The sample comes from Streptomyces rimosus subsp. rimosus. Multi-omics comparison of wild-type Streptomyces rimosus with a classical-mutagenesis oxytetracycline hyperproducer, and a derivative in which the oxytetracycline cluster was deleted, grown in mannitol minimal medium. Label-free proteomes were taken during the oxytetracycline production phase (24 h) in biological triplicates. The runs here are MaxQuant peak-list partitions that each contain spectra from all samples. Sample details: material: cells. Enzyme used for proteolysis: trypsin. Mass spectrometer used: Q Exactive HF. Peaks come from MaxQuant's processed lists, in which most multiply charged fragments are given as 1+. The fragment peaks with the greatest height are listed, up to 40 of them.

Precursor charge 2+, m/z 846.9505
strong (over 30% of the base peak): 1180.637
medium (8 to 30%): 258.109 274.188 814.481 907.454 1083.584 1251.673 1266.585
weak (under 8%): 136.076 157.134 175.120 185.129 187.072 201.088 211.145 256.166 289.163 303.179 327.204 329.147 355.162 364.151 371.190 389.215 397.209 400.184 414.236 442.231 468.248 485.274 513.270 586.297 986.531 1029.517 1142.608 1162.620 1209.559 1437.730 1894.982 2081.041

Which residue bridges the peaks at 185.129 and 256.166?
The difference is 71.037, which corresponds to alanine (A), residue mass 71.037.

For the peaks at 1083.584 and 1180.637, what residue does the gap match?
Observed 97.053, residue mass 97.053, matched to proline (P).

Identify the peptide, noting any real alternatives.
* LAAGEAPPGDAQLIDVR, 0.99

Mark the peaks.
y1 175.120
y2 274.188
y3 389.215
y7 814.481
y9 986.531
y10 1083.584
y11 1180.637
y12 1251.673
y14 1437.730
b2 185.129
b3 256.166
b5 442.231
b6 513.270
y4-17 485.274
y11-18 1162.620
a2 157.134
a5 414.236
internal GE 187.072
internal EA 201.088
internal AGE 258.109
internal AAGE 329.147
internal GEAP 355.162

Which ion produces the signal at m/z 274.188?
m/z 274.188, ion y2, the last 2 residues (VR), charge 1+.

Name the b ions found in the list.
b2, b3, b5 and b6.

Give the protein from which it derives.
Beta-lactamase hydrolase-like protein (blh, A0ABY3Z540), residues 385 to 401.